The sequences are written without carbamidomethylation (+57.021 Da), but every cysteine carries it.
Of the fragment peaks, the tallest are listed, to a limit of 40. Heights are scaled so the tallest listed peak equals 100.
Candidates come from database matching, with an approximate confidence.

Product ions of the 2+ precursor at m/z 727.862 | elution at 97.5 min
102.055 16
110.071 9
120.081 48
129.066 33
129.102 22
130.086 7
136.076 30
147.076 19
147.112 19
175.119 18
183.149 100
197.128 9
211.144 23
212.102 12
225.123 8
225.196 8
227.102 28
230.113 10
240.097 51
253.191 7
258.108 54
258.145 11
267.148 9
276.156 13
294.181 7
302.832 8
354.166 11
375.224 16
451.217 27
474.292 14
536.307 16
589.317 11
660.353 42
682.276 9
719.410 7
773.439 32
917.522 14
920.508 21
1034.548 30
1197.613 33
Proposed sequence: (ac)-SQYNFIADVVEK (0.90)
Modifications: acetylation on the N-terminus
Calculated monoisotopic mass: 1453.7089 Da
Explained intensity: 57%
Cleavages seen: 10 of 11
Measured neutral mass: 1453.709 Da
Labelled peaks: 147.112 (y1); 276.156 (y2); 375.224 (y3); 474.292 (y4); 589.317 (y5); 660.353 (y6); 773.439 (y7); 920.508 (y8); 1034.548 (y9); 1197.613 (y10); 258.108 (b2); 682.276 (b5); 129.102 (y1-18); 130.086 (y1-17); 258.145 (y2-18); 240.097 (b2-18); 102.055 (a1); 230.113 (a2); 120.081 (F immonium); 136.076 (Y immonium)

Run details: Derived from Mus musculus. Recorded for this sample: strain: C57BL/6; material: jejunum enterocytes. The proteins underwent trypsin digestion. Dissociation method: HCD.